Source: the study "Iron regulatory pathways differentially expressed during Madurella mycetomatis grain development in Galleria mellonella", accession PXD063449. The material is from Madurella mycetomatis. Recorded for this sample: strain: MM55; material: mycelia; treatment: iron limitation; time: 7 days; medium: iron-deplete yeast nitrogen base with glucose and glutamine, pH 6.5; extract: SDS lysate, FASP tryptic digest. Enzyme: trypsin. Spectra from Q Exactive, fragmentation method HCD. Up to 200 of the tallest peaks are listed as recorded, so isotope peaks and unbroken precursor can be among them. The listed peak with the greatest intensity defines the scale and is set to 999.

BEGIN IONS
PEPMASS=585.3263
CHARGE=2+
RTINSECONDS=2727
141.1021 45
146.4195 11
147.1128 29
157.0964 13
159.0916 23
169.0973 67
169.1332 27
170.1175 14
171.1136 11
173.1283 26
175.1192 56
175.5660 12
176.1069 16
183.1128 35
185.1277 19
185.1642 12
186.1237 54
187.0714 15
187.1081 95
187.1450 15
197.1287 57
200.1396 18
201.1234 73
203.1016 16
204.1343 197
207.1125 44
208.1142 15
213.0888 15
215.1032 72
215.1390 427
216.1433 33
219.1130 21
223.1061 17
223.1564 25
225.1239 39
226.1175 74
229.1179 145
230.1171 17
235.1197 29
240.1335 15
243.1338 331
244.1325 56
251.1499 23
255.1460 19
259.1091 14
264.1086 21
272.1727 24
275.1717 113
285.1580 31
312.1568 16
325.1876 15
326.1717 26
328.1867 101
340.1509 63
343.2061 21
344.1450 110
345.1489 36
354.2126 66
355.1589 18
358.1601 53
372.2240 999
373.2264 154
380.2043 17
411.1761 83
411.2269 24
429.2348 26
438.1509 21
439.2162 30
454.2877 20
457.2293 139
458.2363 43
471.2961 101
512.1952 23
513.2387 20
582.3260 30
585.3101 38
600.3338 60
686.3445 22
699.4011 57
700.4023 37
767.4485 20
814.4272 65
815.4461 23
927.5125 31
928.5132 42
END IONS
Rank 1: IELDVEVPAGK, 99%
Intensity explained: 78%; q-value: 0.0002; From protein: Zinc finger protein ZPR1 (MMYC01_200747, A0A175WIS4); Position in protein: 117-127; Taxon: Madurella mycetomatis; Precursor neutral mass: 1168.638 Da; Cleavage: one end was not made by the enzyme; Stretches of unproven order: I1-E2
Fragment ions: 141.1021 (int PA-CO) | 147.1128 (y1) | 169.0973 (int PA) | 169.1332 (int VP-CO) | 186.1237 (y2-H2O) | 187.1081 (y2-NH3) | 197.1287 (int VP) | 201.1234 (int LD-CO) | 204.1343 (y2) | 215.1032 (int DV) | 215.1390 (a2) | 216.1433 (a2 isotope) | 225.1239 (b2-H2O) | 226.1175 (int PAG) | 229.1179 (int LD) | 243.1338 (b2) | 275.1717 (y3) | 325.1876 (int VPAG) | 326.1717 (int EVP) | 328.1867 (int LDV) | 340.1509 (int ELD-H2O) | 344.1450 (int DVE) | 345.1489 (int DVE isotope) | 354.2126 (y4-H2O) | 358.1601 (int ELD) | 372.2240 (y4) | 373.2264 (y4 isotope) | 457.2293 (int ELDV) | 458.2363 (int ELDV isotope) | 471.2961 (y5) | 582.3260 (y6-H2O) | 600.3338 (y6) | 699.4011 (y7) | 700.4023 (y7 isotope) | 814.4272 (y8) | 927.5125 (y9)